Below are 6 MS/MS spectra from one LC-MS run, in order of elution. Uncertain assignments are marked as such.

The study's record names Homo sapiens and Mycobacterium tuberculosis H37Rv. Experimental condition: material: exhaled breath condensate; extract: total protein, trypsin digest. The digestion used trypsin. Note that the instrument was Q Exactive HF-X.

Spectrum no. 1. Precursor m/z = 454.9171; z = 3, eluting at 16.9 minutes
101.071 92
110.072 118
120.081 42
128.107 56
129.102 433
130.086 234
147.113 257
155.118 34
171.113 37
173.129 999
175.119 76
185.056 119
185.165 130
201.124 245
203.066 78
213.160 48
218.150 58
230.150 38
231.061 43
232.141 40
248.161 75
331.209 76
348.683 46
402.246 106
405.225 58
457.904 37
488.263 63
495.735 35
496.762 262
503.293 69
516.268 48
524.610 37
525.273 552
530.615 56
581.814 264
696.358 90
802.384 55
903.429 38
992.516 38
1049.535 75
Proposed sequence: TVIGPD[-18.0106]GHKEVTK - very low, 25% or TVIGPDGHKE[-18.0106]VTK - very low, 10%
Precursor neutral mass: 1361.729 Da
Annotated peaks under the best match:
101.071 92 unassigned
110.072 118 imm. H
120.081 42 unassigned
128.107 56 unassigned
129.102 433 y1-H2O
130.086 234 y1-NH3
147.113 257 y1
155.118 34 unassigned
171.113 37 int IG
173.129 999 a2
175.119 76 unassigned
185.056 119 unassigned
185.165 130 int VI-CO
201.124 245 b2
203.066 78 unassigned
213.160 48 int VI
218.150 58 unassigned
230.150 38 y2-H2O
231.061 43 unassigned
232.141 40 unassigned
248.161 75 y2
331.209 76 unassigned
348.683 46 unassigned
402.246 106 unassigned
405.225 58 unassigned
457.904 37 unassigned
488.263 63 unassigned
495.735 35 unassigned
496.762 262 y9²⁺
503.293 69 unassigned
516.268 48 y10-H2O²⁺
524.610 37 unassigned
525.273 552 y10²⁺
530.615 56 unassigned
581.814 264 y11²⁺
696.358 90 unassigned
802.384 55 unassigned
903.429 38 unassigned
992.516 38 y9
1049.535 75 y10

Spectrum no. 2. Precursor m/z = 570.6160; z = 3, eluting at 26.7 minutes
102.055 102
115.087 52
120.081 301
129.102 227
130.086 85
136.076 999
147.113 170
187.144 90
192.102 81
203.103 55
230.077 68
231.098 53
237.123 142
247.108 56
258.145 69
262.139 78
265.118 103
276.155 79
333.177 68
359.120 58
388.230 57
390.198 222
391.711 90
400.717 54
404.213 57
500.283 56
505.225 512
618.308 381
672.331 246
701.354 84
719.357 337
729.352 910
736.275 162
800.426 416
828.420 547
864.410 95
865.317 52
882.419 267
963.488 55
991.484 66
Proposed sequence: LRTEGDGVYTLN[+0.9840]NEK - fairly high, 95%
Precursor neutral mass: 1708.826 Da
Annotated peaks:
102.055 102 imm. E
115.087 52 unassigned
120.081 301 unassigned
129.102 227 y1-H2O
130.086 85 y1-NH3
136.076 999 imm. Y
147.113 170 y1
187.144 90 unassigned
192.102 81 unassigned
203.103 55 int TE-CO
230.077 68 int N[+0.9840]N
231.098 53 int TE
237.123 142 int YT-CO
247.108 56 int YT-H2O
258.145 69 y2-H2O
262.139 78 unassigned
265.118 103 int YT
276.155 79 y2
333.177 68 unassigned
359.120 58 int N[+0.9840]NE
388.230 57 unassigned
390.198 222 y3
391.711 90 unassigned
400.717 54 unassigned
404.213 57 unassigned
500.283 56 b4
505.225 512 y4
618.308 381 y5
672.331 246 b6
701.354 84 a7
719.357 337 y6
729.352 910 b7
736.275 162 unassigned
800.426 416 a8
828.420 547 b8
864.410 95 y7-H2O
865.317 52 unassigned
882.419 267 y7
963.488 55 a9
991.484 66 b9

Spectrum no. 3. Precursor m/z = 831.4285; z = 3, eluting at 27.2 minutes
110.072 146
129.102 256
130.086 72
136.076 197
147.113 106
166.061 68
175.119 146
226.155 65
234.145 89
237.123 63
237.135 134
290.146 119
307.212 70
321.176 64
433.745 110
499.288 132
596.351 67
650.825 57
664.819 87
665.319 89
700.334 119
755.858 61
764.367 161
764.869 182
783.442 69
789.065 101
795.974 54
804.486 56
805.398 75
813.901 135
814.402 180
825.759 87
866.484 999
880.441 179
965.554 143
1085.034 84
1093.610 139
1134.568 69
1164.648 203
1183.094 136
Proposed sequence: KPVDEYKDCHLAQVPSHTVVAR - fairly high, 90%
Precursor neutral mass: 2491.264 Da
Annotated peaks:
110.072 146 imm. H
129.102 256 unassigned
130.086 72 unassigned
136.076 197 imm. Y
147.113 106 unassigned
166.061 68 unassigned
175.119 146 y1
226.155 65 b2
234.145 89 unassigned
237.123 63 unassigned
237.135 134 unassigned
290.146 119 unassigned
307.212 70 b3-H2O
321.176 64 unassigned
433.745 110 y8²⁺
499.288 132 unassigned
596.351 67 unassigned
650.825 57 unassigned
664.819 87 b11²⁺
665.319 89 b11²⁺ iso1
700.334 119 b12²⁺
755.858 61 b13-NH3²⁺
764.367 161 b13²⁺
764.869 182 b13²⁺ iso1
783.442 69 unassigned
789.065 101 unassigned
795.974 54 unassigned
804.486 56 unassigned
805.398 75 unassigned
813.901 135 b14²⁺
814.402 180 b14²⁺ iso1
825.759 87 precursor-NH3³⁺
866.484 999 y8
880.441 179 unassigned
965.554 143 y9
1085.034 84 unassigned
1093.610 139 y10
1134.568 69 unassigned
1164.648 203 y11
1183.094 136 unassigned

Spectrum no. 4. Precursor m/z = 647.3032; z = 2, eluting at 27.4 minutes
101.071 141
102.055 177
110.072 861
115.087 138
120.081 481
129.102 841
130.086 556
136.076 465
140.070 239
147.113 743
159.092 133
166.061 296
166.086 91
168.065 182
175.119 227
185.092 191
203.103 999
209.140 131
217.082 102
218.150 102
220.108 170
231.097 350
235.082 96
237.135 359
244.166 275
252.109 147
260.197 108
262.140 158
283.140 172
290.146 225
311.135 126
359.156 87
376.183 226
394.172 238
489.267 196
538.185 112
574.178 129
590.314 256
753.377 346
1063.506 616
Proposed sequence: TEGD[-18.0106]GVYTLNDK - fairly high, 85%
Precursor neutral mass: 1292.592 Da
Annotated peaks:
101.071 141 unassigned
102.055 177 imm. E
110.072 861 unassigned
115.087 138 unassigned
120.081 481 unassigned
129.102 841 y1-H2O
130.086 556 y1-NH3
136.076 465 imm. Y
140.070 239 unassigned
147.113 743 y1
159.092 133 unassigned
166.061 296 unassigned
166.086 91 unassigned
168.065 182 unassigned
175.119 227 unassigned
185.092 191 unassigned
203.103 999 a2
209.140 131 unassigned
217.082 102 unassigned
218.150 102 unassigned
220.108 170 unassigned
231.097 350 b2
235.082 96 unassigned
237.135 359 unassigned
244.166 275 unassigned
252.109 147 unassigned
260.197 108 unassigned
262.140 158 y2
283.140 172 unassigned
290.146 225 unassigned
311.135 126 int GD[-18.0106]GV
359.156 87 y3-NH3
376.183 226 y3
394.172 238 unassigned
489.267 196 y4
538.185 112 unassigned
574.178 129 unassigned
590.314 256 y5
753.377 346 y6
1063.506 616 y10

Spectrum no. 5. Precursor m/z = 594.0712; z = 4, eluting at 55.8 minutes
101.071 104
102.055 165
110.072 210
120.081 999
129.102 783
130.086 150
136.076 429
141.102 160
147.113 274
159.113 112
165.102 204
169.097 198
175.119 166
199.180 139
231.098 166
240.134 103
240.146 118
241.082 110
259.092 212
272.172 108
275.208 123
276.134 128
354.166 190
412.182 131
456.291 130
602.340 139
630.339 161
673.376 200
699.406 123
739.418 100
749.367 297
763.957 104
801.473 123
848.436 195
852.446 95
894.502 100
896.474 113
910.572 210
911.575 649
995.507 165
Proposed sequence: EELLPAQDIK[+57.0215]ALFVSEEEKK - very low, 35%
Precursor neutral mass: 2372.256 Da
Annotated peaks:
101.071 104 imm. Q
102.055 165 a1
110.072 210 unassigned
120.081 999 imm. F
129.102 783 y1-H2O
130.086 150 y1-NH3
136.076 429 unassigned
141.102 160 int PA-CO
147.113 274 y1
159.113 112 unassigned
165.102 204 unassigned
169.097 198 int PA
175.119 166 unassigned
199.180 139 unassigned
231.098 166 a2
240.134 103 unassigned
240.146 118 unassigned
241.082 110 b2-H2O
259.092 212 b2
272.172 108 unassigned
275.208 123 y2
276.134 128 unassigned
354.166 190 b3-H2O
412.182 131 int PAQD
456.291 130 unassigned
602.340 139 unassigned
630.339 161 y16³⁺
673.376 200 unassigned
699.406 123 unassigned
739.418 100 y12²⁺
749.367 297 y6
763.957 104 unassigned
801.473 123 unassigned
848.436 195 y7
852.446 95 y14-NH3²⁺
894.502 100 unassigned
896.474 113 y15²⁺
910.572 210 unassigned
911.575 649 unassigned
995.507 165 y8

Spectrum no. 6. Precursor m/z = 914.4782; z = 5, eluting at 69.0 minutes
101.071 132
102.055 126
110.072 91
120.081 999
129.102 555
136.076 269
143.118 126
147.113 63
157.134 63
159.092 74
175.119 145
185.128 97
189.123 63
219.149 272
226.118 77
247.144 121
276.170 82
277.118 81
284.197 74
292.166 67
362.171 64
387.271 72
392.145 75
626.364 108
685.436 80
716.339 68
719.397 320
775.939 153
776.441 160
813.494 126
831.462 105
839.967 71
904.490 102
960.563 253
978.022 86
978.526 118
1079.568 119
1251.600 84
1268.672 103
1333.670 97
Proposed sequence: VFDEFKPLVEEPQNLIKQNCELFEQLGEYKFQNALLVR - fairly high, 90%
Precursor neutral mass: 4567.355 Da
Annotated peaks:
101.071 132 imm. Q
102.055 126 imm. E
110.072 91 unassigned
120.081 999 imm. F
129.102 555 unassigned
136.076 269 imm. Y
143.118 126 unassigned
147.113 63 unassigned
157.134 63 int AL-CO
159.092 74 unassigned
175.119 145 y1
185.128 97 int AL
189.123 63 unassigned
219.149 272 a2
226.118 77 int PQ
247.144 121 b2
276.170 82 int FK
277.118 81 int EF
284.197 74 unassigned
292.166 67 int YK
362.171 64 b3
387.271 72 y3
392.145 75 int FDE
626.364 108 y10²⁺
685.436 80 y6
716.339 68 unassigned
719.397 320 y12²⁺
775.939 153 y13²⁺
776.441 160 y13²⁺ iso1
813.494 126 y7
831.462 105 y14-NH3²⁺
839.967 71 y14²⁺
904.490 102 y15²⁺
960.563 253 y8
978.022 86 y16²⁺
978.526 118 y16²⁺ iso1
1079.568 119 unassigned
1251.600 84 unassigned
1268.672 103 unassigned
1333.670 97 b11